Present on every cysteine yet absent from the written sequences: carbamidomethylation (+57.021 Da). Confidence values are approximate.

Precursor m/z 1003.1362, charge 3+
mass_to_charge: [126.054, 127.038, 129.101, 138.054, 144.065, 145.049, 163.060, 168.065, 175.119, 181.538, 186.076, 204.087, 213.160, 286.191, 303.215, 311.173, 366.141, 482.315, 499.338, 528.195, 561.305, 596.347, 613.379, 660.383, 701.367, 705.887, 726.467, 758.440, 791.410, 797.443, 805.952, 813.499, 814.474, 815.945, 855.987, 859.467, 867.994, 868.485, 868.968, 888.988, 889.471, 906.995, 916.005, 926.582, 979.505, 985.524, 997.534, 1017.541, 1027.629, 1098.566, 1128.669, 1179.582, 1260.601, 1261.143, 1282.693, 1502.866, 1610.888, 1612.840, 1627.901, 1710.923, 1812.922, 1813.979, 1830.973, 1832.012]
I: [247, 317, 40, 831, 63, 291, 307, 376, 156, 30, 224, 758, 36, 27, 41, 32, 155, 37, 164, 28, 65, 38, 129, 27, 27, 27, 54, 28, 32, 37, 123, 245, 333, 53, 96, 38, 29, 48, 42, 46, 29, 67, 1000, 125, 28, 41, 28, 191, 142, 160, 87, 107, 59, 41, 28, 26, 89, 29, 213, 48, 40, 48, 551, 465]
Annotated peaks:
  175.119 y1
  303.215 y2
  499.338 y4
  613.379 y5
  726.467 y6
  813.499 y7
  926.582 y8
  1027.629 y9
  1128.669 y10
  286.191 y2-17
  482.315 y4-17
  596.347 y5-17
  705.887 y13-17(2+)
  311.173 b3-18
  997.534 b10-18
  138.054 HexNAc fragment
  144.065 HexNAc fragment
  168.065 HexNAc-2H2O
  186.076 HexNAc-H2O
  204.087 HexNAc
  366.141 HexHexNAc
  528.195 Hex2HexNAc
  814.474 Y0(2+)
  916.005 Y1(2+)
  1017.541 Y2(2+)
  1098.566 Y3(2+)
  1179.582 Y4(2+)
  1627.901 Y0
Best hit: LSQGN[Glycan:HexNAc2Hex6]TTLSINPVKR as its M+1 isotope
Conf.: 90%
Competing matches: n/a
Modified residues: an N-glycan of composition HexNAc2Hex6 on N5 | Elemental formula: C121H208N24O63 | Calculated mass: 3005.3810 Da | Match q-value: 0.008 | Protein: Cell adhesion molecule CEACAM1 (CEACAM1, P13688) | Protein's organism: Homo sapiens | Measured neutral mass: 3006.387 Da (M+1 peak)

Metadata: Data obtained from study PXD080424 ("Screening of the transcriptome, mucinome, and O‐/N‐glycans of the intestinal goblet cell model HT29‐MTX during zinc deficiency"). Species of origin: Homo sapiens. Proteolysis was carried out with trypsin. Instrument: Orbitrap Eclipse (fragmentation by HCD).